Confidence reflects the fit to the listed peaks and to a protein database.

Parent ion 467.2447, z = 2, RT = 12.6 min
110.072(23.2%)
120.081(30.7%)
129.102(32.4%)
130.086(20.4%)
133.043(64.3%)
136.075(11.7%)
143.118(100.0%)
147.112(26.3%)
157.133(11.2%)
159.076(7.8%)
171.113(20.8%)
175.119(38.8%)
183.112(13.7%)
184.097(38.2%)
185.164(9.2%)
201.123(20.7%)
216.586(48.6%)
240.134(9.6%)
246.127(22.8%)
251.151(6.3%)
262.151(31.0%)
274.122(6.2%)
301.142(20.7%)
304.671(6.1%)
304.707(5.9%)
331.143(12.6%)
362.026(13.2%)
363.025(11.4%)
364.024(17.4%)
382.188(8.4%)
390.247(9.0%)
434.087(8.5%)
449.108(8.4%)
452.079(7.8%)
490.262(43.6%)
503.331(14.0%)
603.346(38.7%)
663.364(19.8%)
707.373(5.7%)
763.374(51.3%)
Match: GLC(cam)LK(succ)SR (prob. 50%); GLC(cam)IK(succ)SR (prob. 50%)
I/L variants: identical fragment masses.
Peak labels, taking the likeliest candidate:
175.119 y1
262.151 y2
490.262 y3
603.346 y4
763.374 y5
382.188 y5^2
171.113 b2
331.143 b3
143.118 a2
133.043 immonium C(cam)

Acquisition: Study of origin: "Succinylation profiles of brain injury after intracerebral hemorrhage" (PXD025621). Sample species: Mus musculus. The sample: strain: C57BL/6; material: brain tissue; treatment: sham (saline injection); time: 3 days after surgery; extract: succinyllysine-enriched peptides. The protease used was trypsin. Setup: Q Exactive HF, HCD.